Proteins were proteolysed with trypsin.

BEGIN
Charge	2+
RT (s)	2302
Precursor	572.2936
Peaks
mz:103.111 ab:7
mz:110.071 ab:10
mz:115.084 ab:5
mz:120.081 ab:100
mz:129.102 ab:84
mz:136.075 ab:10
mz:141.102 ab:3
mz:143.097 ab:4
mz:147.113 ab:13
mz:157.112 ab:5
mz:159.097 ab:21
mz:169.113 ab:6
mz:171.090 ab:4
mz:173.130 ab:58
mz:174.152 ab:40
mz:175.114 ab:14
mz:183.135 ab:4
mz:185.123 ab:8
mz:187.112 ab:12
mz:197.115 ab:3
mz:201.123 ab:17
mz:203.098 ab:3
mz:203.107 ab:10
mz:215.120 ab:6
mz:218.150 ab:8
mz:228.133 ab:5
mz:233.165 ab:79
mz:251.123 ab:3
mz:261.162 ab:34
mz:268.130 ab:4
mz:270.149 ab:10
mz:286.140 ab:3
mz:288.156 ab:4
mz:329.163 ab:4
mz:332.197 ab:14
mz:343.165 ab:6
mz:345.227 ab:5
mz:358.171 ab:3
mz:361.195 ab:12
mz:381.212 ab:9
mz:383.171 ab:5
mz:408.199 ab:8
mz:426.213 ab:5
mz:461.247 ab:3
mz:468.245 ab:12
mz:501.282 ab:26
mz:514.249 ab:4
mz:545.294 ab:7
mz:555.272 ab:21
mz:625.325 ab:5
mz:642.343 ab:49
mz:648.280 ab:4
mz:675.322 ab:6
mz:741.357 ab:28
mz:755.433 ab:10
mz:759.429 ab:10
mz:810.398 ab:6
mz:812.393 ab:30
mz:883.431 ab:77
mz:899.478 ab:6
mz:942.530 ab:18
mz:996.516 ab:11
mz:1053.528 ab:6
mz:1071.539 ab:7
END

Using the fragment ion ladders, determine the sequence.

The neutral mass calculated from the precursor m/z 572.2936 and charge 2+ is 1142.573 Da.

Start at 19.018 (water plus a proton) and follow the y series from the C-terminus:
y1 147.113: +128.095 = K
y2 218.150: +71.037 = A
y3 381.212: +163.062 = Y
y4 468.245: +87.033 = S
y5 555.272: +87.027 = S
y6 741.357: +186.085 = W
y7 812.393: +71.036 = A
y8 883.431: +71.038 = A
y9 996.516: +113.085 = L/I
Remaining mass between the last y ion and MH+: 147.06 = F

b series, read from the N-terminus, beginning at a proton (1.007):
b2 261.162: +260.155 = maybe F + L/I; order not shown
b3 332.197: +71.035 = A

Peptide matched to the spectrum: FLAAWSSYAK, computed mass 1142.576 Da. The masses do not tell L from I, so that choice is not read from the ladders.

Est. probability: 0.99
Marked peaks: y1 147.113, y2 218.150, y3 381.212, y4 468.245, y5 555.272, y6 741.357, y7 812.393, y8 883.431, y9 996.516, b2 261.162, b3 332.197, y1-H2O 129.102, y2-NH3 201.123, a2 233.165, internal AAW 329.163, F immonium 120.081, Y immonium 136.075